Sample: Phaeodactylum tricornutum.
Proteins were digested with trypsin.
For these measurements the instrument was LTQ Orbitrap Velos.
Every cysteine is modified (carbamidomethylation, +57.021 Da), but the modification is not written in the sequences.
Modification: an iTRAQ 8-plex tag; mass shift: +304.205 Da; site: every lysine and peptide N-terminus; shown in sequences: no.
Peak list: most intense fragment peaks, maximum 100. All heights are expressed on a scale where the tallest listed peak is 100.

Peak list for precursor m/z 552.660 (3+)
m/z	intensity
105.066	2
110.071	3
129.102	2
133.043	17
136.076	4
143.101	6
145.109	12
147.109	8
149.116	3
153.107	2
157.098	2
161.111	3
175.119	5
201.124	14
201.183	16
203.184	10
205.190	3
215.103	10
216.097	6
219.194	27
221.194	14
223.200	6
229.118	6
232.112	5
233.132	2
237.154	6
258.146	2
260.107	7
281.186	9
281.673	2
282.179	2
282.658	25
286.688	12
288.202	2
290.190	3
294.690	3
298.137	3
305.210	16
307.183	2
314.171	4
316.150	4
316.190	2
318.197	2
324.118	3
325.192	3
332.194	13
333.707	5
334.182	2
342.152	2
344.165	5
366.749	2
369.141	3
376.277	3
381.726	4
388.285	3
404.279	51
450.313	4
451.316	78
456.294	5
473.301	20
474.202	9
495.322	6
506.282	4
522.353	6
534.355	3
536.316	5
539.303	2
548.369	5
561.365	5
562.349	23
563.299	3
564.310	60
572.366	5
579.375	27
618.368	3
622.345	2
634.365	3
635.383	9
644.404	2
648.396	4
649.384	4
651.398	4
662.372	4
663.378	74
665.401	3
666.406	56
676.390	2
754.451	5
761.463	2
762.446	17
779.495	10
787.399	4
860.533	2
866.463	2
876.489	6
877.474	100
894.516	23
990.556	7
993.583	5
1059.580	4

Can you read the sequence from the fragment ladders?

The uncharged mass of the precursor at m/z 552.660 (3+) is 1654.958 Da.

y series, reading in from the C-terminus, initial value water plus a proton (19.018):
y1 451.316: +432.298 = K(+304.21)
y2 579.375: +128.059 = Q
y3 666.406: +87.031 = S
y4 779.495: +113.089 = L/I
y5 894.516: +115.021 = D
y6 993.583: +99.067 = V
From the last y ion up to MH+: 662.38 = a gap, left open

Reading the b ions from the N-terminus, with a proton (1.007) as the start:
b1 404.279: +403.272 = V with the terminal +304.21
b2 564.310: +160.031 = C(+57.02)
b3 663.378: +99.068 = V
b4 762.446: +99.068 = V
b5 877.474: +115.028 = D
b6 990.556: +113.082 = L/I
Step from the final b ion to the whole peptide (MH+ - H2O): 647.40 = a gap, left open

The peptide matched here is VCVVDLSQK; its mass is calculated as 1654.954 Da. The mass differences alone cannot distinguish L from I.

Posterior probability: 0.99
Annotation: 877.474 = b5; 451.316 = y1; 663.378 = b3; 564.310 = b2; 666.406 = y3; 404.279 = b1; 579.375 = y2; 562.349 = y2-NH3; 894.516 = y5; 762.446 = b4; 133.043 = imm. C(cam); 305.210 = tag ion; 201.124 = int. LS; 779.495 = y4; 215.103 = int. VD; 474.202 = int. CVVD; 635.383 = a3; 990.556 = b6; 260.107 = int. CV; 216.097 = int. SQ; 229.118 = int. DL; 561.365 = y2-H2O; 232.112 = int. CV-CO; 333.707 = y3²⁺; 536.316 = a2; 993.583 = y6; 314.171 = int. VVD; 648.396 = y3-H2O; 316.150 = int. DLS; 649.384 = y3-NH3; 1059.580 = b7-H2O; 290.190 = y2²⁺; 325.192 = y3-NH3²⁺; 298.137 = int. DLS-H2O